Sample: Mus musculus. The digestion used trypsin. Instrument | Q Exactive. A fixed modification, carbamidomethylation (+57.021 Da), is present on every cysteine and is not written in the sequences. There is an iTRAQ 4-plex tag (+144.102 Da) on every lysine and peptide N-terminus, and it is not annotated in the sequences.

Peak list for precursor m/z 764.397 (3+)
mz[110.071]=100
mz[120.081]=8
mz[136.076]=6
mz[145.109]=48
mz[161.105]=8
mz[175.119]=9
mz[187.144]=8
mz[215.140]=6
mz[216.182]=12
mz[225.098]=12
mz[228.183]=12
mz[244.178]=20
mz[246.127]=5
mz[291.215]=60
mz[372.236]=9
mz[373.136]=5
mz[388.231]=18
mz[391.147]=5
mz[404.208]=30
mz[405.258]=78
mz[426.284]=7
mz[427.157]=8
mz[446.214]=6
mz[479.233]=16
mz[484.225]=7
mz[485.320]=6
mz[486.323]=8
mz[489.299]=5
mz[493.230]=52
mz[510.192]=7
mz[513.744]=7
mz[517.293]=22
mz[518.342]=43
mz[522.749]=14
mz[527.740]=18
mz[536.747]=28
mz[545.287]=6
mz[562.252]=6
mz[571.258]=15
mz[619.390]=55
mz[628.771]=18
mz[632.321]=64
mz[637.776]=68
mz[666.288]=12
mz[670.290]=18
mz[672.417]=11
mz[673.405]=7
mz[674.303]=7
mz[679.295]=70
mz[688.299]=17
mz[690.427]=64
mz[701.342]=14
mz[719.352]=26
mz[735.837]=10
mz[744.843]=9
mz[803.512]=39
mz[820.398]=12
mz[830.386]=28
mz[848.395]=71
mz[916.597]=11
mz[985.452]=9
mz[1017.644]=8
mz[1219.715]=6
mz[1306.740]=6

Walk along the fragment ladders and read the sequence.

The neutral mass is 2290.169 Da for the 3+ precursor at m/z 764.397.

y series, C-terminal residue first, counted from water plus a proton (19.018):
y1 291.215: +272.197 = K(+144.10)
y2 405.258: +114.043 = N
y3 518.342: +113.084 = L/I
y4 619.390: +101.048 = T
y5 690.427: +71.037 = A
y6 803.512: +113.085 = L/I
y7 916.597: +113.085 = L/I
y8 1017.644: +101.047 = T
y 1306.740: +289.096 = an open gap
The whole peptide (MH+) lies 984.44 above the last y ion, matching an open gap

Here is the b series, read from the N-terminus and starting from a proton (1.007):
b1 244.178: +243.171 = V with the terminal +144.10
b2 404.208: +160.030 = C(+57.02)
b3 517.293: +113.085 = L/I
b4 632.321: +115.028 = D
b5 719.352: +87.031 = S
b6 848.395: +129.043 = E
b7 985.452: +137.057 = H

So far the sequence reads VCLDSEH[289.096 Da]TLLATLNK, with masses in place of the unread parts. L stands for leucine or isoleucine, which have the same mass.

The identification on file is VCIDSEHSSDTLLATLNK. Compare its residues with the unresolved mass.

SSD accounts for the 289.096 gap (calc. 289.091).
Whole peptide: calculated 2290.172 Da, measured 2290.169.

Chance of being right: 0.99
Peak identities: imm H 110.071; tag ion 145.109; TL-28 internal 187.144; TL internal 215.140; a1 216.182; HS internal 225.098; b1 244.178; y1 291.215; y2-17 388.231; SSDT internal 391.147; b2 404.208; y2 405.258; HSSD internal 427.157; b7-18^2+ 484.225; a3 489.299; b7^2+ 493.230; b3 517.293; y3 518.342; b8-18^2+ 527.740; b8^2+ 536.747; b9-18^2+ 571.258; y4 619.390; b10-18^2+ 628.771; b4 632.321; b10^2+ 637.776; y5-18 672.417; y5-17 673.405; b11-18^2+ 679.295; b11^2+ 688.299; y5 690.427; b5-18 701.342; b5 719.352; b12-18^2+ 735.837; b12^2+ 744.843; y6 803.512; a6 820.398; b6-18 830.386; b6 848.395; y7 916.597; b7 985.452; y8 1017.644; y11 1306.740